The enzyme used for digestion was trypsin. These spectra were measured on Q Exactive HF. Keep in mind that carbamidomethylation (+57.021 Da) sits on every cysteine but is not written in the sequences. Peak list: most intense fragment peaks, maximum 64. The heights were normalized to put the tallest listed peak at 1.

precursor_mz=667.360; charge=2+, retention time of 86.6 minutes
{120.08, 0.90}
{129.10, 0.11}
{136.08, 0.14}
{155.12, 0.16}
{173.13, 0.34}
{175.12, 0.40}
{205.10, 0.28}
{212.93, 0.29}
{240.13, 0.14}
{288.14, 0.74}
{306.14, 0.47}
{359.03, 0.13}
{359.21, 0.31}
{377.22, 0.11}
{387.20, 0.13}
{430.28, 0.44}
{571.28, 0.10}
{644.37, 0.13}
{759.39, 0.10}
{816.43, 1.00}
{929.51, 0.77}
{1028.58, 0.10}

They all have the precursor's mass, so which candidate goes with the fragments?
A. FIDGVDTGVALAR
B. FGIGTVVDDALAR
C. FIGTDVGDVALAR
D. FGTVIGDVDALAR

D - FGTVIGDVDALAR. Compare the matched b and y ions: 2 for A, 4 for B, 3 for C and 9 for D.

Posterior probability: 99%
Explained peaks: 175.12 y1 | 430.28 y4 | 644.37 y6 | 759.39 y7 | 816.43 y8 | 929.51 y9 | 1028.58 y10 | 205.10 b2 | 306.14 b3 | 288.14 b3-H2O | 387.20 b4-H2O | 120.08 imm F